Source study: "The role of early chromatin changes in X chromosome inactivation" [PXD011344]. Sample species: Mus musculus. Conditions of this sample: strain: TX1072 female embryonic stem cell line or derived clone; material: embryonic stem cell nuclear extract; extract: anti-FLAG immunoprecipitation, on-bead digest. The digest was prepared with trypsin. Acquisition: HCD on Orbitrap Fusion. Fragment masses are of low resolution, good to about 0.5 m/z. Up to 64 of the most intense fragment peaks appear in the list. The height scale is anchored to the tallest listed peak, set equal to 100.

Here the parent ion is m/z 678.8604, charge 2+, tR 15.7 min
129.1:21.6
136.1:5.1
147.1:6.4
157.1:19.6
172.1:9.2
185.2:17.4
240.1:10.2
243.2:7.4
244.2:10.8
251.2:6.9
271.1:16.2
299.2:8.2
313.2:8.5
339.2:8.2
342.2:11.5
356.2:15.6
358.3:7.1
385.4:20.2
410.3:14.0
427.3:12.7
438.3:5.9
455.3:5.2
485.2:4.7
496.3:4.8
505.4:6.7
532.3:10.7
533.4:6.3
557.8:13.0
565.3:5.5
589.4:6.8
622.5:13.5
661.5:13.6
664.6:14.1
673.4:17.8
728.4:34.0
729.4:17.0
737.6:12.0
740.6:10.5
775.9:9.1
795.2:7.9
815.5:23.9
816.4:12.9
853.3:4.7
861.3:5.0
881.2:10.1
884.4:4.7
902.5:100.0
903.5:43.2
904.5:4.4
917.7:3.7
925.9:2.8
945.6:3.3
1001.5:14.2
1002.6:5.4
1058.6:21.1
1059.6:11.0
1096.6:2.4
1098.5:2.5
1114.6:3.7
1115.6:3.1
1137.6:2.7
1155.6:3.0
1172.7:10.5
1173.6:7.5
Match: ALNGVSSPVSSNPK
Chance of being right: 99%
Molecular formula: C57H97N17O21 | Error: +1.3 ppm | Share of listed intensity explained: 63% | From protein: Protein phosphatase 1 regulatory subunit 12C (Ppp1r12c, Q3UMT1) | Location: 397-410 | Observed mass: 1355.706 Da | Residues whose order the peaks leave open: A1-L2, P8-V9
Annotated peaks: y1-H2O = 129.1, y1 = 147.1, a2 = 157.1, b2 = 185.2, y2 = 244.2, a3 = 271.1, b3 = 299.2, b4-NH3 = 339.2, b4 = 356.2, y3 = 358.3, a5 = 427.3, b5-NH3 = 438.3, b5 = 455.3, y5 = 532.3, y7 = 728.4, y7 isotope = 729.4, y8 = 815.5, y8 isotope = 816.4, y9-H2O = 884.4, y9 = 902.5, y9 isotope = 903.5, y10 = 1001.5, y10 isotope = 1002.6, y11 = 1058.6, y11 isotope = 1059.6, b12-NH3 = 1096.6, y12-NH3 = 1155.6, y12 = 1172.7, y12 isotope = 1173.6